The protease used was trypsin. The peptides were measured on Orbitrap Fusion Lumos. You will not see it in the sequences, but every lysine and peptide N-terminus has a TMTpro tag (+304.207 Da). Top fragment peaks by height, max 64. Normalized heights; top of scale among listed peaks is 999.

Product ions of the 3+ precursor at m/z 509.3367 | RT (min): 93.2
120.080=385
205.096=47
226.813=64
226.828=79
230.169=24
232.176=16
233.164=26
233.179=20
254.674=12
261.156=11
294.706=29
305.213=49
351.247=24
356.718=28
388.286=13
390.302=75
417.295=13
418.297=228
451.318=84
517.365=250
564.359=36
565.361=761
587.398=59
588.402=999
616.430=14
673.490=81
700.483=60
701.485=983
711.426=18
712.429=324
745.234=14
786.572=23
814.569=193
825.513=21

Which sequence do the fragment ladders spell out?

Precursor (3+) at m/z 509.3367: neutral mass 1524.988 Da.

y ions, from the C-terminus, starting at water plus a proton (19.018):
y1 451.318: +432.300 = K(+304.21)
y 565.361: +114.043 = tentatively N, or G + G
y 712.429: +147.068 = F
y 825.513: +113.084 = L/I
Between the last y ion and the whole peptide (MH+): 700.48 = residues not identified by this step

b-ion ladder, read starting at the N-terminus, from a single proton (1.007):
b1 418.297: +417.290 = L/I with the terminal +304.21
b2 517.365: +99.068 = V
b3 588.402: +71.037 = A
b4 701.485: +113.083 = L/I
b5 814.569: +113.084 = L/I

Result: LVALLF<114.043>K, incomplete where a mass is shown. Leu and Ile weigh the same, so both are written L.

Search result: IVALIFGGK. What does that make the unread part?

114.043 Da is GG, whose residues add up to 114.043.
The peptide's calculated mass is 1524.989 Da.

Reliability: almost certain, 99%
Peak assignments: 120.080 F immonium; 205.096 int(FG); 233.164 int(IF-CO); 254.674 y2++; 261.156 int(IF); 305.213 cleaved tag; 356.718 y4++; 390.302 a1+; 418.297 b1+; 451.318 y1+; 517.365 b2+; 565.361 y3+; 588.402 b3+; 673.490 a4+; 701.485 b4+; 712.429 y4+; 786.572 a5+; 814.569 b5+; 825.513 y5+